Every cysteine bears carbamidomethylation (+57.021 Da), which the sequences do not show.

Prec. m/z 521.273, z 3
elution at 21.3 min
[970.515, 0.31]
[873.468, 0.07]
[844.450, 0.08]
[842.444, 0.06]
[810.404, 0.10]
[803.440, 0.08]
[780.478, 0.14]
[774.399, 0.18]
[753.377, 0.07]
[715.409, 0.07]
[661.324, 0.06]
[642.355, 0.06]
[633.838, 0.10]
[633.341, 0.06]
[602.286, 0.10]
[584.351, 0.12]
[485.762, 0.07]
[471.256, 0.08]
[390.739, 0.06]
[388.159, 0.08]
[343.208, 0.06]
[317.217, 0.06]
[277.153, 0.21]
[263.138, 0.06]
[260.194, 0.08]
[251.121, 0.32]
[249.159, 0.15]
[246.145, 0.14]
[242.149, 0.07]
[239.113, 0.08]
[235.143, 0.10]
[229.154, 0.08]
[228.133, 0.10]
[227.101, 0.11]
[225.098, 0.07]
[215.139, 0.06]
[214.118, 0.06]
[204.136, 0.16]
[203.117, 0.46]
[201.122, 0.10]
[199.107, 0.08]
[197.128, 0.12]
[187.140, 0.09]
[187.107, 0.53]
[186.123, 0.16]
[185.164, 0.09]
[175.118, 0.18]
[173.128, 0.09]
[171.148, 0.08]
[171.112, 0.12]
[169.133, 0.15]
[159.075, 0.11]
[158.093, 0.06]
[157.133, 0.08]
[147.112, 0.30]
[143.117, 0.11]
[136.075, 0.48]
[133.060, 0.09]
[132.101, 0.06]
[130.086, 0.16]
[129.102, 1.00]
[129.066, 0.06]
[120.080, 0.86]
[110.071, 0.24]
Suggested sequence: FMQGKPVAEQEIGK
Assignment confidence: firm
Formula: C69H112N18O21S
Calculated monoisotopic mass: 1560.7970 Da
Explained intensity: 45%
Cleavages seen: 7 of 13
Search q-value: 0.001
Order not shown by the fragments: F1-M2, Q3-K5, A8-E11
Labelled peaks:
| m/z | ion |
|---|---|
| 120.08 | F immonium |
| 129.10 | y1-H2O |
| 130.09 | y1-NH3 |
| 147.11 | y1 |
| 186.12 | y2-H2O |
| 187.11 | y2-NH3 |
| 204.14 | y2 |
| 251.12 | a2 |
| 317.22 | y3 |
| 485.76 | y9++ |
| 633.34 | y12-H2O++ |
| 633.84 | y12-NH3++ |
| 642.36 | y12++ |
| 774.40 | y7 |
| 873.47 | y8 |
| 970.52 | y9 |

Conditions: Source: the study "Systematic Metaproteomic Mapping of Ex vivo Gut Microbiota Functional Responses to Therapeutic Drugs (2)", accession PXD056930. The sample: organism: human gut metagenome; material: feces (ex vivo cultured gut microbiota). Protease for the digest: trypsin. Which instrument and fragmentation? Orbitrap Exploris 480 and HCD.